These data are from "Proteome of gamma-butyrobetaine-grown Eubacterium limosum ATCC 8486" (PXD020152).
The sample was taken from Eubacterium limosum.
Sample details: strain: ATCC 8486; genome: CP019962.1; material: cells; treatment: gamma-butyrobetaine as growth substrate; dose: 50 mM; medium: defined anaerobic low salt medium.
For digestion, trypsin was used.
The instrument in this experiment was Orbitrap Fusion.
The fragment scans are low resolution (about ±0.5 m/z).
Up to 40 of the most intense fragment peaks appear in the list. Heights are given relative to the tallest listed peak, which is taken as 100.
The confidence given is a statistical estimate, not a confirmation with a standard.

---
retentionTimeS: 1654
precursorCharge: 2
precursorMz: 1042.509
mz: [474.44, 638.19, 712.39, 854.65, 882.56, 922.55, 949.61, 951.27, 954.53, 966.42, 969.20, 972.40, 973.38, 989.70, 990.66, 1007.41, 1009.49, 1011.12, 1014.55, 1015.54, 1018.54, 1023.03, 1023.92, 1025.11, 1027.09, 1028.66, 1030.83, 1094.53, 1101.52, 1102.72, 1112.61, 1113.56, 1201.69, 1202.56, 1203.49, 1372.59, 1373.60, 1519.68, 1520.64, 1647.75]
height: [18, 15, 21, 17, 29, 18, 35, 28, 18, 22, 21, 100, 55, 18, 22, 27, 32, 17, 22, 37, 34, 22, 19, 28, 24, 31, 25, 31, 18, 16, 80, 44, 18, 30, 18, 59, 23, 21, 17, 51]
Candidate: GEHLGAFGLTEPGAGTDAAGQK
How sure: highly likely
Mods: none; Molecular formula: C89H138N26O32; Share of listed intensity explained: 57%; Backbone bonds with an ion: 7 of 21; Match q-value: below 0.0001
Interpreted peaks:
- y11, 972.40
- y12, 1101.52
- y13, 1202.56
- y15, 1372.59
- y16, 1519.68
- y18, 1647.75
- y20 2+, 949.61
- b7, 712.39
- b9, 882.56
- b11, 1112.61
- b10-NH3, 966.42
- b11-H2O, 1094.53
- y11 isotope, 973.38
- y12 isotope, 1102.72
- b11 isotope, 1113.56
- y13 isotope, 1203.49
- y15 isotope, 1373.60
- y16 isotope, 1520.64